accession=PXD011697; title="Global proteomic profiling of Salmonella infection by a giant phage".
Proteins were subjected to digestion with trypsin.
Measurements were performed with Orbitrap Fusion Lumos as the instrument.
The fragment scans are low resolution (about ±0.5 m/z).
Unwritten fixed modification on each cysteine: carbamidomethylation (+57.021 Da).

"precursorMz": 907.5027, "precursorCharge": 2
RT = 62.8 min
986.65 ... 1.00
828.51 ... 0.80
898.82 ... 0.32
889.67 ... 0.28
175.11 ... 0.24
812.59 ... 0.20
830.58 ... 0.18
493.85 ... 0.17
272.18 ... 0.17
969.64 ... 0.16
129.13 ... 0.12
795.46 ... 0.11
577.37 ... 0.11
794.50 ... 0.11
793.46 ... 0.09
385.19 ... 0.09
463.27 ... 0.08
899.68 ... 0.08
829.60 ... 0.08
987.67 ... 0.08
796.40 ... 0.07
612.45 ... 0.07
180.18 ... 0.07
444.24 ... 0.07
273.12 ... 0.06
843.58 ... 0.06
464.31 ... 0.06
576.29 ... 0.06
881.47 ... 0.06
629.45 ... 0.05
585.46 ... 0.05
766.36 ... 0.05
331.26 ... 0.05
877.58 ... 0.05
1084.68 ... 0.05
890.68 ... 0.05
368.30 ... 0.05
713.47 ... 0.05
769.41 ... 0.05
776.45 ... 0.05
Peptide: AKGQSLQDPFLNALRR - 98%
PTMs: none | Theoretical neutral mass: 1812.9959 Da | Mass error: -2.8 ppm | Explained intensity: 66% | Bond coverage: 8 of 15 | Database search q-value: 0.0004 | Measured neutral mass: 1812.991 Da | Residues the ladder does not order: A1-Q4, S5-L6, F10-L11, N12-L14
Annotated peaks:
m/z 175.11: y1
m/z 331.26: y2
m/z 629.45: y5
m/z 889.67: y7
m/z 986.65: y8
m/z 493.85: y8^2
m/z 385.19: b4
m/z 585.46: b6
m/z 713.47: b7
m/z 828.51: b8
m/z 463.27: b9^2
m/z 612.45: y5-17
m/z 969.64: y8-17
m/z 1084.68: y9-17
m/z 368.30: b4-17
m/z 898.82: parent-18^2
m/z 829.60: b8 iso1
m/z 890.68: y7 iso1
m/z 987.67: y8 iso1